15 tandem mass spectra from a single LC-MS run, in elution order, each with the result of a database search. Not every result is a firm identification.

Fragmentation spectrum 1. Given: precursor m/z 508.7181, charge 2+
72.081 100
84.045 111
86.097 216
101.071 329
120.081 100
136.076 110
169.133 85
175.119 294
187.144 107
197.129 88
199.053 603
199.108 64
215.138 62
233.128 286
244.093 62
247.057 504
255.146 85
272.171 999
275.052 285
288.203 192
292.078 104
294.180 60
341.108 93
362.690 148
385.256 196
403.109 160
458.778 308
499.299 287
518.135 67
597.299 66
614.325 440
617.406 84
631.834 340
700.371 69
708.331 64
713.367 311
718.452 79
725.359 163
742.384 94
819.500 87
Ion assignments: 84.05 = Imm-Q-NH3, 86.10 = Imm-L/I, 101.07 = Imm-Q, 175.12 = y1, 244.09 = int(QD), 247.06 = a2, 255.15 = y2-NH3, 272.17 = y2, 275.05 = b2, 362.69 = y6-H2O²⁺, 385.26 = y3, 403.11 = b3, 499.30 = y4, 518.14 = b4, 597.30 = y5-NH3, 614.33 = y5, 725.36 = y6-NH3, 742.38 = y6
Assignment: C(+39.99)MQDNLPR [favoured]

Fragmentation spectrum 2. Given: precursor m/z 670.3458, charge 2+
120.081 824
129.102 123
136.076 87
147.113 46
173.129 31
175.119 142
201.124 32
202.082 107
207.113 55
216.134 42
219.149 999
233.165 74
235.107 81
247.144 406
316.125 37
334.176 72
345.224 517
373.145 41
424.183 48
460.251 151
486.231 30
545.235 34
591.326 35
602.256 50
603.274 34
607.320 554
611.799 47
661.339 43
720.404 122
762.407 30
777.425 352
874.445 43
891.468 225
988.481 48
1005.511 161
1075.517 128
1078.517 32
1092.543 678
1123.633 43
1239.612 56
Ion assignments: 120.08 = Imm-F, 175.12 = y1, 202.08 = int(SN), 207.11 = int(FS-CO), 219.15 = a2, 235.11 = int(FS), 247.14 = b2, 316.13 = int(SNN), 334.18 = b3, 345.22 = y3, 373.15 = int(SNNG), 460.25 = y4, 545.24 = b5-NH3, 602.26 = b6-NH3, 607.32 = y5, 611.80 = y11-NH3²⁺, 720.40 = y6, 777.43 = y7, 874.45 = y8-NH3, 891.47 = y8, 988.48 = y9-NH3, 1005.51 = y9, 1075.52 = y10-NH3, 1092.54 = y10, 1239.61 = y11
Assignment: VFSNNGIFDGLR as its M+1 isotope [secure]
Calculated monoisotopic mass: 1337.6728 Da
Protein match: Vitellogenin (PSYICH_LOCUS4159, A0A9P0GA57)
Position in protein: 1123-1134

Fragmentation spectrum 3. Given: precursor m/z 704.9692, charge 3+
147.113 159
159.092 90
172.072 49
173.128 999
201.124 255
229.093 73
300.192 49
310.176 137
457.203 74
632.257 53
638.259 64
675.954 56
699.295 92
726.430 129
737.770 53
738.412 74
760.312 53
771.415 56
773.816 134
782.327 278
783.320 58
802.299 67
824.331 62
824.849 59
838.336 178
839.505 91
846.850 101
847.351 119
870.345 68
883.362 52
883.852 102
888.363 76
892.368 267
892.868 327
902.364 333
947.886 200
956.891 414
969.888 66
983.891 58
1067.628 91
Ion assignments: 147.11 = y1, 173.13 = a2, 201.12 = b2, 310.18 = y2, 638.26 = y15³⁺, 675.95 = y16³⁺, 699.30 = parent-NH3³⁺, 773.82 = y12-NH3²⁺, 782.33 = y12²⁺, 883.36 = y14-H2O²⁺, 883.85 = y14-NH3²⁺, 892.37 = y14²⁺, 892.87 = y14²⁺ M+1, 947.89 = y15-H2O²⁺, 956.89 = y15²⁺
Assignment: SLEGYPFNPC(+57.02)LTEEQYK with a calcium ion in place of two protons (+37.947 Da); the site is not settled [uncertain]

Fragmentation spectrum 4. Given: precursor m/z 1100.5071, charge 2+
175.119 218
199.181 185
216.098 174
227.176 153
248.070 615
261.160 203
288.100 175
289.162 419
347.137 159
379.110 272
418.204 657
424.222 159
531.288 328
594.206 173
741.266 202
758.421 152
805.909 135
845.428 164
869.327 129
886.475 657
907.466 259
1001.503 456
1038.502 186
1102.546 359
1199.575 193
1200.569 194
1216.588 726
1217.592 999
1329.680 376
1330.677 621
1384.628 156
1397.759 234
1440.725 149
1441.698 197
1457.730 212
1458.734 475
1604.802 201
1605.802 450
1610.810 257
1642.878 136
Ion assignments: 175.12 = y1, 199.18 = int(LI-CO), 216.10 = int(SQ), 227.18 = int(LI), 248.07 = b2, 289.16 = y2, 347.14 = int(MSQ), 379.11 = b3, 418.20 = y3, 531.29 = y4, 594.21 = b5, 741.27 = b6, 758.42 = y6, 869.33 = b7, 886.48 = y8, 1001.50 = y9, 1102.55 = y10, 1199.58 = y11-NH3, 1200.57 = y11-NH3 M+1, 1216.59 = y11, 1217.59 = y11 M+1, 1329.68 = y12, 1330.68 = y12 M+1, 1457.73 = y13, 1458.73 = y13 M+1, 1604.80 = y14, 1605.80 = y14 M+1
Assignment: SC(+57.02)MSQFQINTN(+0.98)GANLIENR as its M+2 isotope [probable]
Calculated monoisotopic mass: 2196.9892 Da
Protein match: Vitellogenin (PSYICH_LOCUS4678, A0A9P0GB72)
Position in protein: 134-152

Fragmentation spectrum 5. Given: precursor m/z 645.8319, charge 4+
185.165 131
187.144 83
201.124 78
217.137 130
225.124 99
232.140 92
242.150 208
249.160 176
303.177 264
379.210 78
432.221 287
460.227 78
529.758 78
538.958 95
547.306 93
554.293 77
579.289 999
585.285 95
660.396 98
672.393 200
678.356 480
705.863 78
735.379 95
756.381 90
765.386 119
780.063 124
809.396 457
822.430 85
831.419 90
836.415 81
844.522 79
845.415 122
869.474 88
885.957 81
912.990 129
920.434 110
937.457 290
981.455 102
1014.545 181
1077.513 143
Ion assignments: 225.12 = b2-NH3, 232.14 = y2, 242.15 = b2, 303.18 = y3, 379.21 = b3, 432.22 = y4, 460.23 = y8-H2O²⁺, 529.76 = b9²⁺, 579.29 = y5, 678.36 = y6, 705.86 = b12-H2O²⁺, 735.38 = b6, 756.38 = b13-H2O²⁺, 765.39 = b13²⁺, 780.06 = y20³⁺, 809.40 = y7, 885.96 = b15²⁺, 920.43 = y8-NH3, 937.46 = y8
Assignment: IQHENLHADLKETIQMVFEAGR as its M+1 isotope [secure]
Calculated monoisotopic mass: 2578.2962 Da
Protein match: Vitellogenin (PSYICH_LOCUS4159, A0A9P0GA57)
Position in protein: 1362-1383

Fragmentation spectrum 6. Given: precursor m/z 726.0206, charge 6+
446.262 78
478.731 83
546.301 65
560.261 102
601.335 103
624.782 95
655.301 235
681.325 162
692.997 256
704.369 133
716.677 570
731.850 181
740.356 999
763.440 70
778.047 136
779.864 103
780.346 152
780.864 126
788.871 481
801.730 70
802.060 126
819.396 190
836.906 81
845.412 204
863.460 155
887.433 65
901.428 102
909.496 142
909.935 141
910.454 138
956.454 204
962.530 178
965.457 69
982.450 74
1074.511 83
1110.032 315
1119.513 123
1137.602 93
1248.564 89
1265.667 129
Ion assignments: 478.73 = y9²⁺, 546.30 = y5, 560.26 = y10²⁺, 624.78 = y11²⁺, 655.30 = b17³⁺, 681.33 = y12²⁺, 693.00 = b18³⁺, 704.37 = y7, 716.68 = b19³⁺, 731.85 = y13²⁺, 740.36 = b20³⁺, 778.05 = b21³⁺, 779.86 = y14-H2O²⁺, 788.87 = y14²⁺, 801.73 = b22³⁺, 802.06 = b22³⁺ M+1, 819.40 = y8, 836.91 = y15-NH3²⁺, 845.41 = y15²⁺, 887.43 = b24³⁺, 901.43 = y16-NH3²⁺, 909.94 = y16²⁺, 956.45 = y9, 965.46 = y17-NH3²⁺, 982.45 = b17²⁺, 1074.51 = b19²⁺, 1110.03 = b20²⁺, 1119.51 = y10, 1248.56 = y11
Assignment: HEAFESDLAAHQDRVEQIAAIAQELNTLEYHDSASVNAR as its M+2 isotope [probable]
Calculated monoisotopic mass: 4348.0745 Da
Protein match: Alpha-actinin, sarcomeric (PSYICH_LOCUS5733, A0A9P0CRR4)
Position in protein: 430-468

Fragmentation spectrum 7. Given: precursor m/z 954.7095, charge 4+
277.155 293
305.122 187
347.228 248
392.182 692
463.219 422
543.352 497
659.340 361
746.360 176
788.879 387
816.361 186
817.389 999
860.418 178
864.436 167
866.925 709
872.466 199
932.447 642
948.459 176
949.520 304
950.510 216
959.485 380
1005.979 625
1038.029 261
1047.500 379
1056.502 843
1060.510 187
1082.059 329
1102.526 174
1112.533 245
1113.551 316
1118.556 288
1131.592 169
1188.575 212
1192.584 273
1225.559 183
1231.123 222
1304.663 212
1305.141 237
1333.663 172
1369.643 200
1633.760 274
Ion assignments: 277.16 = b2, 347.23 = y3, 392.18 = b3, 463.22 = b4, 543.35 = y5, 659.34 = b6, 746.36 = b7, 788.88 = y15²⁺, 817.39 = y16²⁺, 860.42 = b9, 866.93 = y17²⁺, 872.47 = y8, 932.45 = y18²⁺, 959.49 = b10, 1005.98 = y19²⁺, 1047.50 = y20-H2O²⁺, 1056.50 = y20²⁺, 1131.59 = y10, 1188.58 = b13, 1333.66 = y12, 1369.64 = y27-NH3²⁺, 1633.76 = y16
Assignment: YIDAPVSGGVTGAEDGTLTFMVGGADSDMKEAEPVLSK as its M+1 isotope [secure]
Calculated monoisotopic mass: 3813.7965 Da
Protein match: 3-hydroxyisobutyrate dehydrogenase (PSYICH_LOCUS6988, A0A9P0GDR8)
Position in protein: 131-168

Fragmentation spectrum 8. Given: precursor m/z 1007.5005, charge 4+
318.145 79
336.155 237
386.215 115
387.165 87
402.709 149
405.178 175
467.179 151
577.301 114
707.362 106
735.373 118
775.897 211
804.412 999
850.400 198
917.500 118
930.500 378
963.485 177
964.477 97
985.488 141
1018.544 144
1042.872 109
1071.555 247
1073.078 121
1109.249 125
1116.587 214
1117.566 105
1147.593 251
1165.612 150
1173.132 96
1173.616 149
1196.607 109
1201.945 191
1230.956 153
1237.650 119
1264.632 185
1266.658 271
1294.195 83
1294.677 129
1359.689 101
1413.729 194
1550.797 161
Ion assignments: 318.15 = b3-H2O, 336.16 = b3, 386.22 = y3, 402.71 = y7²⁺, 405.18 = b4-H2O, 467.18 = int(TSYD), 707.36 = y6, 775.90 = y13²⁺, 804.41 = y7, 917.50 = y8, 930.50 = y16²⁺, 1018.54 = y9, 1071.56 = y28³⁺, 1073.08 = y19²⁺, 1109.25 = y29³⁺, 1116.59 = y20²⁺, 1147.59 = y30³⁺, 1165.61 = y10, 1173.13 = y21²⁺, 1201.95 = y31³⁺, 1230.96 = y32³⁺, 1237.65 = y22²⁺, 1264.63 = y33³⁺, 1266.66 = y11, 1294.20 = y23²⁺, 1413.73 = y12, 1550.80 = y13
Assignment: AYTSYDISC(+57.02)LQHLELSGEVPLVHFTFTLPPSHPNR as its M+1 isotope [favoured]; AYTSYDISC(+57.02)LQ(+0.98)HLELSGEVPLVHFTFTLPPSHPNR [outside chance]
Either deamidation, or the instrument picked a heavier isotope.
Protein match: Acetyl-CoA carboxylase (PSYICH_LOCUS350, A0A9P0CJ11)
Position in protein: 1230-1264

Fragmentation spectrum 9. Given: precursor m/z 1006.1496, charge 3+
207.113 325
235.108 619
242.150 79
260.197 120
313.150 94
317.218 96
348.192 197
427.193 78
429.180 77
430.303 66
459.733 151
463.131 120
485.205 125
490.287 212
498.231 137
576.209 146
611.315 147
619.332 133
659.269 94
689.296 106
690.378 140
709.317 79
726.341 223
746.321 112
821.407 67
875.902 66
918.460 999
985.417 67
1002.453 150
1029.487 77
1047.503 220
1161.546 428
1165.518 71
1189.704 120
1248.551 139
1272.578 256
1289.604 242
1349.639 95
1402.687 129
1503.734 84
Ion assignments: 207.11 = a2, 235.11 = b2, 242.15 = int(LQ), 260.20 = y2, 313.15 = int(PNT), 348.19 = b3, 427.19 = int(PNTN), 429.18 = int(EPMA), 459.73 = y8²⁺, 490.29 = y4, 498.23 = int(PNTNA), 611.32 = int(PNTNAL), 619.33 = y5, 659.27 = int(PMAETE), 821.41 = y7, 918.46 = y8, 1047.50 = y9, 1161.55 = y10, 1272.58 = y11-NH3, 1289.60 = y11, 1349.64 = b12, 1402.69 = y12, 1503.73 = y13
Assignment: SFIPNTNALDFEYTLQNEPMAETEIK as its M+1 isotope [secure]
Calculated monoisotopic mass: 3014.4219 Da
Protein match: Vitellogenin (PSYICH_LOCUS4678, A0A9P0GB72)
Position in protein: 1262-1287

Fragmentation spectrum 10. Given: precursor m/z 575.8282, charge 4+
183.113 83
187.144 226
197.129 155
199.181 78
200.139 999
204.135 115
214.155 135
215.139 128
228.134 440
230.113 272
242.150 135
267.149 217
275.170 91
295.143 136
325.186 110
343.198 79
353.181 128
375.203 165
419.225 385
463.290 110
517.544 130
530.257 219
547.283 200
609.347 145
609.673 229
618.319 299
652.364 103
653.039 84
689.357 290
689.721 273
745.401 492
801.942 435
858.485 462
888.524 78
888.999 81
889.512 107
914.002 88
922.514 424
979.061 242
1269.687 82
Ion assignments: 200.14 = a2, 204.14 = y2, 228.13 = b2, 275.17 = y3, 375.20 = b3, 419.23 = y5, 530.26 = y6-NH3, 547.28 = y6, 618.32 = y7, 689.36 = y8, 889.00 = y19²⁺
Assignment: NIFFSPVSIHAVLALAAQGSAGK as its M+2 isotope [probable]; ITQIQLIWERLTQMLKER as its M+1 isotope [outside chance]
The evidence is split between these peptides.
Calculated monoisotopic mass: 2297.2532 Da
Protein match: Serpin domain-containing protein (PSYICH_LOCUS9422, A0A9P0D215)
Position in protein: 92-114

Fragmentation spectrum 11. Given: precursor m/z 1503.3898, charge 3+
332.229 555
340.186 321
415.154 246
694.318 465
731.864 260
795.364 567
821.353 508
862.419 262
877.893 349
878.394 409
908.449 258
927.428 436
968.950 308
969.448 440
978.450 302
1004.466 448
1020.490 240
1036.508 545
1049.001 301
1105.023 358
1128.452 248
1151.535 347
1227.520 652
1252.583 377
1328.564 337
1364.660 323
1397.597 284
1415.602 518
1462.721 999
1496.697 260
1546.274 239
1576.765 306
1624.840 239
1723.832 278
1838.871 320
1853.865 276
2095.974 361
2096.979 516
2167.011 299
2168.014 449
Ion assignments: 332.23 = y3, 340.19 = int(PEL), 415.15 = b4, 694.32 = y6, 731.86 = y13²⁺, 795.36 = y7, 821.35 = b8, 862.42 = y15²⁺, 877.89 = b16²⁺, 878.39 = b16²⁺ M+1, 908.45 = y8, 927.43 = b17²⁺, 968.95 = b18-H2O²⁺, 969.45 = b18-H2O²⁺ M+1, 1004.47 = b19-H2O²⁺, 1036.51 = y9, 1105.02 = b21-NH3²⁺, 1128.45 = b10, 1151.54 = y10, 1227.52 = b11, 1252.58 = y11, 1328.56 = b12, 1397.60 = b13-H2O, 1415.60 = b13, 1462.72 = y13, 1576.77 = y14, 1723.83 = y15, 1838.87 = y16
Assignment: NDANPATHC(+57.02)FVTSPELVTALSIAGSLDFNPLTDQLTSC(+57.02)DGKK as its M+3 isotope [probable]
Calculated monoisotopic mass: 4504.1526 Da

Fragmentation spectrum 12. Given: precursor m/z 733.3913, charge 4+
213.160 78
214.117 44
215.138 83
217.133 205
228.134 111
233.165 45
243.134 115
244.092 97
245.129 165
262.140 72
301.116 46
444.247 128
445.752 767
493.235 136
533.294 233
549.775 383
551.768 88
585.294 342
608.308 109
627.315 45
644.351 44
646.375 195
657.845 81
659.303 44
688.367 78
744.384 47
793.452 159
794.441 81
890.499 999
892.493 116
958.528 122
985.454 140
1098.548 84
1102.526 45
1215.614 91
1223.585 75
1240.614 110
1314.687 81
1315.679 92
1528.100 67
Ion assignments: 213.16 = int(LV), 214.12 = int(VGG), 215.14 = int(TI), 217.13 = int(PF-CO), 228.13 = int(NL), 244.09 = int(QD), 245.13 = int(PF), 262.14 = y2, 301.12 = int(QDG), 444.25 = b4, 445.75 = y8²⁺, 533.29 = y5, 551.77 = b9²⁺, 608.31 = b10²⁺, 646.38 = y6, 657.85 = b11²⁺, 688.37 = b6, 793.45 = y7, 890.50 = y8, 1102.53 = b9, 1215.61 = b10, 1314.69 = b11, 1315.68 = b11 M+1
Assignment: SKLDPFWNNLVVGGLQDGVPFLGTIDK as its M+1 isotope [probable]
Calculated monoisotopic mass: 2928.5385 Da
Protein match: Proteasome subunit beta (PSYICH_LOCUS11478, A0A9P0GIV4)
Position in protein: 139-165

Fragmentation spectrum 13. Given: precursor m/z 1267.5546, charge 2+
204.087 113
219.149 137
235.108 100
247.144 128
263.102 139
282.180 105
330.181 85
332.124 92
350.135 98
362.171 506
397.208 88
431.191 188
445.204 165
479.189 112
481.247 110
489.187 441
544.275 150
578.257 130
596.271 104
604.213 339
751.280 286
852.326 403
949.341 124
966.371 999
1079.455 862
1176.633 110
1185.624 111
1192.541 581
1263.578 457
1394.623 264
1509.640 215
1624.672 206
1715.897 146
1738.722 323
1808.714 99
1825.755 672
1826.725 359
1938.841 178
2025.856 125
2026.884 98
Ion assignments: 219.15 = a2, 235.11 = int(FS), 247.14 = b2, 263.10 = int(FD), 332.12 = int(DFS-H2O), 350.14 = int(DFS), 362.17 = b3, 489.19 = y4, 578.26 = b5-H2O, 596.27 = b5, 604.21 = y5, 751.28 = y6, 852.33 = y7, 949.34 = y8-NH3, 966.37 = y8, 1079.46 = y9, 1192.54 = y10, 1263.58 = y11, 1394.62 = y12, 1509.64 = y13, 1624.67 = y14, 1738.72 = y15, 1808.71 = y16-NH3, 1825.76 = y16, 1938.84 = y17, 2025.86 = y18
Assignment: VFDFSLSNDDMALLNTFDC(+57.02)N(-17.03)GR [favoured]

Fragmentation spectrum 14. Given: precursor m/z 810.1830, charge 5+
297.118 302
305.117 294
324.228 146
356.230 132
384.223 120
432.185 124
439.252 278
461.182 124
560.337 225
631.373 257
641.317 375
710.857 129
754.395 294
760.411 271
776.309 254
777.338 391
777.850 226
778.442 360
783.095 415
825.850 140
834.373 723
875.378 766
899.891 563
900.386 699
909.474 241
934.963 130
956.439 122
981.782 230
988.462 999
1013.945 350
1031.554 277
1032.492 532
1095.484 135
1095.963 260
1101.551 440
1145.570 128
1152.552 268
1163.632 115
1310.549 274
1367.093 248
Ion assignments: 324.23 = int(ILP), 439.25 = int(PLLD), 641.32 = int(PLLDSD), 760.41 = y6, 776.31 = b7, 777.34 = y13²⁺, 825.85 = y14-NH3²⁺, 834.37 = y14²⁺, 875.38 = b8, 899.89 = y15²⁺, 900.39 = y15²⁺ M+1, 956.44 = y16²⁺, 981.78 = y25³⁺, 988.46 = b9, 1013.95 = y17²⁺, 1031.55 = y9, 1095.48 = y18²⁺, 1101.55 = b10, 1310.55 = y22²⁺, 1367.09 = y23²⁺
Assignment: FGDPETEVILPLLDSDLYDIMNSC(+57.02)C(+57.02)DGTLDKQEIK as its M+3 isotope [probable]
Calculated monoisotopic mass: 4042.8738 Da
Protein match: Trifunctional purine biosynthetic protein adenosine-3 (PSYICH_LOCUS6474, A0A9P0CQ12)
Position in protein: 293-327

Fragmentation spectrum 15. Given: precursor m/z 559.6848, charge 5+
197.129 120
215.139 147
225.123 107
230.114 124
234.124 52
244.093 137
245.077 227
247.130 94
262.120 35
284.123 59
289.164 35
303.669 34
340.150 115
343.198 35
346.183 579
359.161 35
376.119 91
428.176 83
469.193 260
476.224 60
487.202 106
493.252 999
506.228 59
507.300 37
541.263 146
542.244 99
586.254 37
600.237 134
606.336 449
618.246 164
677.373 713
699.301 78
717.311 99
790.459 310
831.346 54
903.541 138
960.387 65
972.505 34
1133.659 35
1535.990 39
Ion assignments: 215.14 = a2, 225.12 = b2-H2O, 230.11 = int(TQ), 234.12 = int(NF-CO), 244.09 = int(NE), 245.08 = int(DE), 247.13 = y4²⁺, 262.12 = int(NF), 289.16 = y2, 303.67 = y5²⁺, 340.15 = b3-H2O, 343.20 = int(TQL), 346.18 = y3, 376.12 = int(DEM), 469.19 = b4-H2O, 476.22 = y4-NH3, 487.20 = b4, 493.25 = y4, 600.24 = b5-H2O, 606.34 = y5, 618.25 = b5, 677.37 = y6, 699.30 = b6-H2O, 717.31 = b6, 790.46 = y7, 831.35 = b7, 903.54 = y8, 960.39 = b8, 972.51 = y18-H2O²⁺
Assignment: ELDEMVNEATGPINFTQLLALFGNR as its M+2 isotope [probable]
Calculated monoisotopic mass: 2791.3851 Da
Protein match: EF-hand domain-containing protein (PSYICH_LOCUS14767, A0A9P0D530)
Position in protein: 92-116

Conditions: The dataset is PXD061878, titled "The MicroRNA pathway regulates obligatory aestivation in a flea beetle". Source organism: Psylliodes chrysocephalus. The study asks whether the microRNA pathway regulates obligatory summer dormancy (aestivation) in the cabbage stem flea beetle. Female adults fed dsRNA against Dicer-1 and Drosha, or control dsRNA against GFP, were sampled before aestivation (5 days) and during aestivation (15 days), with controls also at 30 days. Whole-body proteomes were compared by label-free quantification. Experimental condition: material: whole body, adult females (pool of 4). Proteins were proteolysed with trypsin. How were the spectra acquired? On Q Exactive, using HCD.